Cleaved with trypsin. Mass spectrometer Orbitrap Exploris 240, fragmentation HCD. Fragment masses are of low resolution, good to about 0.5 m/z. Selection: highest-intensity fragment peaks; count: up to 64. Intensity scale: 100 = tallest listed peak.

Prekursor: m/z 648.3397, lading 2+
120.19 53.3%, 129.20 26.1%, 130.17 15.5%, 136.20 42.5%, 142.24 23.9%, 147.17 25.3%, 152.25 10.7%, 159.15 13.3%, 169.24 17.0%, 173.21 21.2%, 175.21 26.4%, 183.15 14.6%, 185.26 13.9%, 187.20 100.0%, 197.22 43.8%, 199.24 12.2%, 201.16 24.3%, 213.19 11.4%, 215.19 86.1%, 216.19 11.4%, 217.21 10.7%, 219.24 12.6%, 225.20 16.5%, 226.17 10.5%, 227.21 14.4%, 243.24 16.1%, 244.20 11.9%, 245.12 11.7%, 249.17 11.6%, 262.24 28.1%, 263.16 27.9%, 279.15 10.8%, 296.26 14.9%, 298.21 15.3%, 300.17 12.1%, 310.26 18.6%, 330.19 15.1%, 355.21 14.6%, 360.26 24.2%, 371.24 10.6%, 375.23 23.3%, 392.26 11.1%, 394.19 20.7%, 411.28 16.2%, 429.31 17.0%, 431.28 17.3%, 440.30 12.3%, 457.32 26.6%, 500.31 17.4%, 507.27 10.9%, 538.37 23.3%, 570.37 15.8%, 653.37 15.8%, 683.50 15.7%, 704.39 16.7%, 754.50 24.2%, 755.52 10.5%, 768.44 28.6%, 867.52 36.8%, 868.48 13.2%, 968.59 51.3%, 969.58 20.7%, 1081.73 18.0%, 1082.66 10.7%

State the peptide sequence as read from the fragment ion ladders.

The neutral mass is 1294.665 Da for the 2+ precursor at m/z 648.3397.

y ions: C-terminus first, starting mass water plus a proton (19.018):
y1 147.17: +128.15 = K/Q
y2 262.24: +115.07 = D
y3 375.23: +112.99 = L/I
y4 538.37: +163.14 = Y
y5 653.37: +115.00 = D
y6 768.44: +115.07 = D
y7 867.52: +99.08 = V
y8 968.59: +101.07 = T
y9 1081.73: +113.14 = L/I
Gap between the last y ion and the whole peptide (MH+): 213.94 = a gap that fits D + V, or L/I + T (order open)

b ladder as read from the N-terminus, with a proton (1.007) as the base:
b2 215.19: +214.18 = a gap that fits D + V, or L/I + T (order open)
b4 429.31: +214.12 = a gap that fits D + V, or L/I + T (order open)

From these steps alone: [214.18 Da]LTVDDYLD(K/Q). L is written for L/I.

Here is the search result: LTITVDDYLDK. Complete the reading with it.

LT weighs 214.132, for the gap of 214.18.
Its calculated mass is 1294.666 Da, and the precursor gives 1294.665.

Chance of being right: 0.99
Peak annotations:
187.20 a2
215.19 b2
968.59 y8
197.22 b2-H2O
136.20 Imm-Y
867.52 y7
768.44 y6
262.24 y2
129.20 y1-H2O
147.17 y1
538.37 y4
375.23 y3
969.58 y8 M+1
310.26 b3-H2O
1081.73 y9
429.31 b4
411.28 b4-H2O
653.37 y5
868.48 y7 M+1
1082.66 y9 M+1